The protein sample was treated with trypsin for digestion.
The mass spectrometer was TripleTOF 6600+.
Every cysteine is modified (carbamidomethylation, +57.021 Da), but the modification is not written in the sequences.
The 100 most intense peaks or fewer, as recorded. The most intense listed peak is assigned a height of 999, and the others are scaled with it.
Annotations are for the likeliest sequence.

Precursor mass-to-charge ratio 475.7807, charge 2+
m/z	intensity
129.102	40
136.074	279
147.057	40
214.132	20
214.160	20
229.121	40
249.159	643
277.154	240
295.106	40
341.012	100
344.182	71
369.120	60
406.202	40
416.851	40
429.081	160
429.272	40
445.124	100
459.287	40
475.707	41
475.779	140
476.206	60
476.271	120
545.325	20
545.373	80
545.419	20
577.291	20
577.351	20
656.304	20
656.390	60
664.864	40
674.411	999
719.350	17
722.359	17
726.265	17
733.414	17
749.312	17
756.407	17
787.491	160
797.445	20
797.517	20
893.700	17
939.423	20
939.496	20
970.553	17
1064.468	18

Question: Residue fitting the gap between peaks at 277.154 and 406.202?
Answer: The distance between the peaks is 129.048, which fits the residue mass of glutamate (E), 129.043.

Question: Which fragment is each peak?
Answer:
545.373  y5
674.411  y6 +E
787.491  y7 +L
277.154  b2 +YL
406.202  b3 +E
733.414  b6 +TLL
129.102  y1-H2O
656.390  y6-H2O
249.159  a2
475.779  parent^2
344.182  internal LET
136.074  Y immonium

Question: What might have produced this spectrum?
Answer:
1) YLETLLAK 0.95

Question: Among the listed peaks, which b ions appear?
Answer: b2, b3 and b6.

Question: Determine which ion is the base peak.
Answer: The signal at m/z 674.411 is annotated y6: the last 6 residues (ETLLAK), charge 1+.

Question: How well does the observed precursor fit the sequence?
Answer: The calculated m/z comes out at 475.7815, for an error of -1.7 ppm.